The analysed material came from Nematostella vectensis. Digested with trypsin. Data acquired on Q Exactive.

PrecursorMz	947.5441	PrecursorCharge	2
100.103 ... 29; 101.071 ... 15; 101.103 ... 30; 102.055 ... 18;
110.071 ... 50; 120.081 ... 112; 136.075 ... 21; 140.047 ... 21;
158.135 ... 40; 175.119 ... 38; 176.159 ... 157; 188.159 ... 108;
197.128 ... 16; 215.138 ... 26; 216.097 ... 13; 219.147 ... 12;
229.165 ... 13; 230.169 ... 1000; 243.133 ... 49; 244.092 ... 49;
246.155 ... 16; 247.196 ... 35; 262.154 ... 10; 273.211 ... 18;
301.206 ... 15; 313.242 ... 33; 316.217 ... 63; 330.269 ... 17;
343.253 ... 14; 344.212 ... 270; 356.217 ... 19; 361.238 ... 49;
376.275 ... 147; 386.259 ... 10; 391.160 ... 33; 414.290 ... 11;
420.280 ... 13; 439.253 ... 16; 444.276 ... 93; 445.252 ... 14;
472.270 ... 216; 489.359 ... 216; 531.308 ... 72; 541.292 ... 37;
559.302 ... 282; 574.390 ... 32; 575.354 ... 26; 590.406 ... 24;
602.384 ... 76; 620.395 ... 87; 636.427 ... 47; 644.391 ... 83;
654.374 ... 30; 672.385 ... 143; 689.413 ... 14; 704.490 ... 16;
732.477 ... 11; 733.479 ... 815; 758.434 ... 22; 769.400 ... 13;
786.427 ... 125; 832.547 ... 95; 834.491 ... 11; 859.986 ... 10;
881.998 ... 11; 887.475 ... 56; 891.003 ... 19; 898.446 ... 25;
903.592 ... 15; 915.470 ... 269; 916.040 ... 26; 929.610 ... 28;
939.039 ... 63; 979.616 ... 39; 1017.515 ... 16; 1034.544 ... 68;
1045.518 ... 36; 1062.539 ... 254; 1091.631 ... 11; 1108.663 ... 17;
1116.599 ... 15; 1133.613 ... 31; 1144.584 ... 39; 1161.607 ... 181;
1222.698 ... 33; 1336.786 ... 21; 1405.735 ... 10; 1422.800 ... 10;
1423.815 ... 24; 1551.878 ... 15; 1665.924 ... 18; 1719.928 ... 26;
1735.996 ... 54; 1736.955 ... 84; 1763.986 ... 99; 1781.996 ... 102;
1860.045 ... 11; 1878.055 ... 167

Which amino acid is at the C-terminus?
Leucine or isoleucine (L/I)

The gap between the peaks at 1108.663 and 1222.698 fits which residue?
With a residue mass of 114.043, asparagine (N) matches the gap of 114.035.

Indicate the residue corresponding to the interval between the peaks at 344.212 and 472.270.
A gap of 128.058 fits glutamine (Q), residue mass 128.059.

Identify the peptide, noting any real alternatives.
  (tmt)-NQSINEFVPFK(tmt)L | 99%

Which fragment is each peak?
- 101.071: imm Q
- 102.055: imm E
- 120.081: imm F
- 197.128: int VP
- 216.097: int QS
- 230.169: intact tag
- 244.092: int NE
- 316.217: a1
- 344.212: b1
- 391.160: int NEF
- 444.276: a2
- 472.270: b2
- 489.359: y2
- 531.308: a3
- 541.292: b3-H2O
- 559.302: b3
- 602.384: int PFK(tmt)
- 636.427: y3
- 644.391: a4
- 654.374: b4-H2O
- 672.385: b4
- 733.479: y4
- 758.434: a5
- 769.400: b5-NH3
- 786.427: b5
- 832.547: y5
- 881.998: b11 2+
- 887.475: a6
- 898.446: b6-NH3
- 915.470: b6
- 979.616: y6
- 1034.544: a7
- 1045.518: b7-NH3
- 1062.539: b7
- 1091.631: y7-NH3
- 1108.663: y7
- 1133.613: a8
- 1144.584: b8-NH3
- 1161.607: b8
- 1222.698: y8
- 1405.735: b10

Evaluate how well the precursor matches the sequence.
Calculated m/z 947.5456 implies an error of -1.5 ppm.